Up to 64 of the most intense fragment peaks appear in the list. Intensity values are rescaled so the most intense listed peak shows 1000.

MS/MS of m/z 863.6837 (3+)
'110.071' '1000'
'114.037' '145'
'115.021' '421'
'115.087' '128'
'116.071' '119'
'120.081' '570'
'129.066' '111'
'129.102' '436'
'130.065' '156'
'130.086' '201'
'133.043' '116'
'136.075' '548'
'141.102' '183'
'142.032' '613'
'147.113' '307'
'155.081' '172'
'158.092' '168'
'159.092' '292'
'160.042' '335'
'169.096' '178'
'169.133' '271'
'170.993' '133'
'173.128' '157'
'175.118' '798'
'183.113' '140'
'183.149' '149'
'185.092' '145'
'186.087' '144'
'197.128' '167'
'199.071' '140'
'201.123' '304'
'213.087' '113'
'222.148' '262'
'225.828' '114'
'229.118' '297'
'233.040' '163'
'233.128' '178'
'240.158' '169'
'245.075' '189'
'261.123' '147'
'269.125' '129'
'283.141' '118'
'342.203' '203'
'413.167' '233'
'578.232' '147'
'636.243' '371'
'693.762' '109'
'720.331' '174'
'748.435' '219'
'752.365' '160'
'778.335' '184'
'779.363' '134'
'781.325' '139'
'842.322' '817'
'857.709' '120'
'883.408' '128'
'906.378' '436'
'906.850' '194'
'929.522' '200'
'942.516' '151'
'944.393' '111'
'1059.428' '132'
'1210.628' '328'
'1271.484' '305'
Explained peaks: 147.113 (y1) | 781.325 (y7) | 944.393 (y8) | 1059.428 (y9) | 1271.484 (y11) | 636.243 (y11²⁺) | 693.762 (y12²⁺) | 842.322 (y15²⁺) | 578.232 (b5) | 778.335 (b7) | 129.102 (y1-H2O) | 130.086 (y1-NH3) | 261.123 (y2-NH3) | 413.167 (int PAED) | 120.081 (imm. F) | 136.075 (imm. Y)
Match: GEPYMSIQPAEDPDDYDD(-18.01)GFSMK (prob. 0.15) or GEPYMSIQPAEDPDDYD(-18.01)DGFSMK (prob. 0.15) or GEPYMSIQPAEDPDDYDDGFS(-18.01)MK (prob. 0.10)
Localization is not certain.

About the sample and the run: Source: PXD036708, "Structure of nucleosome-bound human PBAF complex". Species of origin: Homo sapiens. PBAF (expressed in Expi293F cells) mixed 1:1 with acetylated nucleosome plus ADP-BeF3, cross-linked with DSS, acetone precipitated, reduced, alkylated, trypsin digested, C18 desalted; EASY-nLC, Q Exactive DDA, pLink2 analysis. Sample conditions: strain: Expi293F; material: purified recombinant PBAF complex bound to acetylated nucleosome; treatment: DSS cross-linking with ADP-BeF3. The peptides come from proteins digested with trypsin. Instrument used: Q Exactive. Fragmentation used: HCD.